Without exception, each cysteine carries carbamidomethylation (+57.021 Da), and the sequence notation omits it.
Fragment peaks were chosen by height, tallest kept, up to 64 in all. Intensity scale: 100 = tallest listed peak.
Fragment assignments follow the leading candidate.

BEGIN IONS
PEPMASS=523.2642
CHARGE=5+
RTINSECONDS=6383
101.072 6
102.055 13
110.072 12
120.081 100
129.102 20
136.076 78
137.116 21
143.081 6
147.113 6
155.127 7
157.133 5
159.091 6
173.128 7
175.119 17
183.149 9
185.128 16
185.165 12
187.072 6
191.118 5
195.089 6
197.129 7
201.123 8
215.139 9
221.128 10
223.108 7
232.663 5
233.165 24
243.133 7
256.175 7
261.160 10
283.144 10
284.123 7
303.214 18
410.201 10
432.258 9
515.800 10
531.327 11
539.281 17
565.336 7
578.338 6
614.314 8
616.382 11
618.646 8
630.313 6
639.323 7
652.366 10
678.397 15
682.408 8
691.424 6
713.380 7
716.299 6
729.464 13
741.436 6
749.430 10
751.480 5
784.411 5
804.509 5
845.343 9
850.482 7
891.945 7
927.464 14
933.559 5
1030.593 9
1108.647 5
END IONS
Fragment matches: 102.055: imm(E) | 120.081: imm(F) | 136.076: imm(Y) | 175.119: y1 | 187.072: internal-EG | 233.165: a2 | 261.160: b2 | 303.214: y2 | 432.258: y3 | 531.327: y4 | 618.646: y16³⁺ | 678.397: y5 | 749.430: y6 | 850.482: y7 | 891.945: y15²⁺ | 927.464: y16²⁺
Top candidate: LFYSTFATDDRKEGMTAFVEKR (confidence 0.90)
Molecular formula: C117H178N30O36S; Intensity explained: 46%; Bond coverage: 10 of 21; Precursor neutral mass: 2611.285 Da; Order taken from the database: L1-F2, Y3-F6, T8-M15

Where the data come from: The sample was sourced from Homo sapiens. Recorded for this sample: material: breast tumour tissue (FFPE) spiked with super-SILAC mix. Protein digestion was performed with trypsin. Peptide fragmentation: HCD.